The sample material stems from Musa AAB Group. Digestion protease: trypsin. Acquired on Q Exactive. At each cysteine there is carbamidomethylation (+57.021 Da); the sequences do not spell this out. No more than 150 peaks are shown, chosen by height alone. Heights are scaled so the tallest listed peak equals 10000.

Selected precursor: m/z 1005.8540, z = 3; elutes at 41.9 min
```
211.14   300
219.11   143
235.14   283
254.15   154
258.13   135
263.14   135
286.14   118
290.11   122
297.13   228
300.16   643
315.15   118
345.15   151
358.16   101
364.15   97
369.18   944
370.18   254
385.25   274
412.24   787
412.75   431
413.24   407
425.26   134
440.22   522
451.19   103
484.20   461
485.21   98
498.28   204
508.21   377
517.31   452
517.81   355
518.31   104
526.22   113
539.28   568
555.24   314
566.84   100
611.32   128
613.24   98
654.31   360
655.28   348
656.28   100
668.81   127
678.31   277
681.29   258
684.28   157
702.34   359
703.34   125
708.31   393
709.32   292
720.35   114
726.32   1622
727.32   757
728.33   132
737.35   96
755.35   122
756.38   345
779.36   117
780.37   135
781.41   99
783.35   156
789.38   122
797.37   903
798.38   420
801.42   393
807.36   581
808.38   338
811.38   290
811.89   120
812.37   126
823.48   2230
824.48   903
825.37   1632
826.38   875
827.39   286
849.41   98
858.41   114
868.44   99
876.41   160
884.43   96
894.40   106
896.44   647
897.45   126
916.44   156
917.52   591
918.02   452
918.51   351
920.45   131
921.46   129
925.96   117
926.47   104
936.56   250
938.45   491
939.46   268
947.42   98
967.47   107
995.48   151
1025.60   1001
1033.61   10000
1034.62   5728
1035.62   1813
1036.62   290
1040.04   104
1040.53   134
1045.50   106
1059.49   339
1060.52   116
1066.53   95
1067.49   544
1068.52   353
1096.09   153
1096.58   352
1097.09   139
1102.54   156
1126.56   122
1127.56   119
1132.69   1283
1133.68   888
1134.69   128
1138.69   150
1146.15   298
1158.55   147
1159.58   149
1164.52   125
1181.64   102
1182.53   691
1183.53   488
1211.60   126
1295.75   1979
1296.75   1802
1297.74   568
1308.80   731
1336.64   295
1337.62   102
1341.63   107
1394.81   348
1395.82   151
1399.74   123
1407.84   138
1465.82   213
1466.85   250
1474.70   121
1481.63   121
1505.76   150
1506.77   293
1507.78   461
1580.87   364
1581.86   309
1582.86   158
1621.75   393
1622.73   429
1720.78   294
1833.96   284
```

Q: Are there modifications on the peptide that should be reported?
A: No, there is none to report.

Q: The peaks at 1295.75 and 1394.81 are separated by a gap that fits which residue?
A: The spacing comes out at 99.06. That corresponds to valine (V), residue mass 99.07.

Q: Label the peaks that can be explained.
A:
y3 +HLR 425.26
y7 823.48
y7^2 412.24
y8 +L 936.56
y9 +P 1033.61
y9^2 517.31
y10 +V 1132.69
y10^2 566.84
y11 +Y 1295.75
y12 +V 1394.81
y14 +DA 1580.87
y17^2 +PGV 917.52
y20^2 +LED 1096.09
b2 +AF 219.11
b5 +GSY 526.22
b6 +E 655.28
b7 +A 726.32
b8 +V 825.37
b9 +L 938.45
b10 +E 1067.49
b11 +D 1182.53
b16 1621.75
b17 +V 1720.78
b3-H2O 258.13
b4-H2O 345.15
b5-H2O 508.21
b7-H2O 708.31
b8-H2O 807.36
b9-H2O 920.45
b11-H2O 1164.52
int(PL) 211.14
int(VY-CO) 235.14
int(PGV) 254.15
int(VY) 263.14
int(VDA) 286.14
int(EAV) 300.16
int(LED) 358.16
int(YEA) 364.15
int(DPGV) 369.18
int(PGVDA) 440.22
int(SYEA) 451.19
int(PGVDAV) 539.28
int(DPGV) 13C 370.18
y7^2 13C 412.75
y9^2 13C 517.81
y9^2 13C2 518.31
b6 13C 656.28
b7 13C 727.32
b7 13C2 728.33
y7 13C 824.48
b8 13C 826.38
b8 13C2 827.39
y17^2 13C 918.02
y17^2 13C2 918.51
b9 13C 939.46
y9 13C 1034.62
y9 13C2 1035.62
y9 13C3 1036.62
y10 13C 1133.68
y10 13C2 1134.69
b11 13C 1183.53
y11 13C 1296.75
y12 13C 1395.82

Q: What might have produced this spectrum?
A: AFGSYEAVLEDPGVDAVYVPLPTSLHLR - 0.99

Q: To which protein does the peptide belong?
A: (wild Malaysian banana) hypothetical protein (GSMUA_136680.1, A0A804IVT3, Musa acuminata), residues 64 to 91.

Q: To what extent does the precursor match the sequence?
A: The theoretical value, m/z 1005.8536, yields a relative error of +0.4 ppm.

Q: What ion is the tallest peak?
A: m/z 1033.61 is assigned as y9, that is, the last 9 residues (PLPTSLHLR), charge 1+.

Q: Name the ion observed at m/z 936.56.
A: m/z 936.56 is identified as y8, representing the last 8 residues (LPTSLHLR), charge 1+.